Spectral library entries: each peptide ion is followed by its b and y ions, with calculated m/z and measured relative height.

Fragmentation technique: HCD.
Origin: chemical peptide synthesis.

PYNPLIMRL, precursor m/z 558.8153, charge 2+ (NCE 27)
132.102 (6.0)(y1) 261.123 (39.0)(b2) 288.203 (2.0)(y2) 371.736 (7.0)(y6^2)
375.166 (51.0)(b3) 419.243 (8.0)(y3) 428.757 (7.0)(y7^2) 472.219 (1.0)(b4)
493.268 (4.0)(b8^2) 532.328 (8.0)(y4) 585.303 (2.0)(b5) 645.412 (6.0)(y5)
698.387 (2.0)(b6) 742.464 (100.0)(y6) 856.507 (74.0)(y7) 985.529 (5.0)(b8)
1019.571 (22.0)(y8)

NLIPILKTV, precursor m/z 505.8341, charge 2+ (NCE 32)
118.086 (1.0)(y1) 219.134 (4.0)(y2) 228.134 (100.0)(b2) 335.729 (20.0)(y6^2)
341.218 (63.0)(b3) 347.229 (30.0)(y3) 392.271 (2.0)(y7^2) 460.313 (19.0)(y4)
573.397 (4.0)(y5) 670.450 (89.0)(y6) 783.534 (11.0)(y7)

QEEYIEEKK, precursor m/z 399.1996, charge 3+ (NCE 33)
138.108 (1.8)(y2^2) 147.113 (45.5)(y1) 202.629 (1.8)(y3^2) 258.108 (12.7)(b2)
267.150 (5.5)(y4^2) 275.208 (72.7)(y2) 323.692 (14.6)(y5^2) 387.151 (16.4)(b3)
404.250 (32.7)(y3) 405.224 (10.9)(y6^2) 533.293 (100.0)(y4) 550.214 (5.5)(b4)
646.377 (38.2)(y5) 809.440 (9.1)(y6)

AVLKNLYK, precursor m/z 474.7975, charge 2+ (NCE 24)
147.113 (32.0)(y1) 171.113 (49.0)(b2) 284.197 (7.0)(b3) 310.176 (12.0)(y2)
333.203 (1.0)(y5^2) 389.745 (74.0)(y6^2) 412.292 (2.0)(b4) 423.260 (2.0)(y3)
439.279 (28.0)(y7^2) 526.335 (3.0)(b5) 537.303 (20.0)(y4) 639.419 (21.0)(b6)
665.398 (40.0)(y5) 778.482 (100.0)(y6) 802.482 (21.0)(b7) 877.551 (3.0)(y7)

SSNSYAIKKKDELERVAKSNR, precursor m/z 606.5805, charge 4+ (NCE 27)
175.071 (26.4)(b2) 175.119 (5.6)(y1) 289.114 (2.8)(b3) 376.146 (5.6)(b4)
415.751 (2.8)(y7^2) 482.267 (5.6)(y12^3) 524.965 (5.6)(y13^3) 536.815 (4.2)(y9^2)
554.311 (5.6)(b10^2) 567.664 (6.9)(y14^3) 575.326 (1.4)(y5) 601.336 (15.3)(y10^2)
605.358 (13.9)(y15^3) 611.825 (2.8)(b11^2) 629.037 (34.7)(y16^3) 658.849 (16.7)(y11^2)
683.392 (38.9)(y17^3) 712.403 (75.0)(y18^3) 722.897 (12.5)(y12^2) 750.417 (100.0)(y19^3)
779.428 (25.0)(y20^3) 786.944 (9.7)(y13^2) 850.992 (5.6)(y14^2) 907.534 (1.4)(y15^2)
943.053 (4.2)(y16^2)

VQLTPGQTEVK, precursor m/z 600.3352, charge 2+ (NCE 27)
147.113 (2.0)(y1) 228.134 (84.0)(b2) 246.181 (3.0)(y2) 341.218 (22.0)(b3)
379.706 (8.0)(y7^2) 430.230 (2.0)(y8^2) 442.266 (17.0)(b4) 476.271 (3.0)(y4)
550.801 (3.0)(y10^2) 661.352 (4.0)(y6) 758.404 (100.0)(y7) 859.452 (47.0)(y8)
972.536 (82.0)(y9)

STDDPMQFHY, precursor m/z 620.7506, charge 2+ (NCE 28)
182.081 (2.0)(y1) 189.087 (42.0)(b2) 304.114 (9.0)(b3) 319.140 (15.0)(y2)
411.684 (23.0)(y6^2) 419.141 (20.0)(b4) 466.208 (15.0)(y3) 469.197 (4.0)(y7^2)
516.194 (2.0)(b5) 526.711 (1.0)(y8^2) 577.235 (6.0)(y9^2) 594.267 (10.0)(y4)
647.234 (2.0)(b6) 725.308 (10.0)(y5) 775.293 (2.0)(b7) 822.360 (100.0)(y6)
937.387 (25.0)(y7) 1052.414 (56.0)(y8) 1153.462 (1.0)(y9)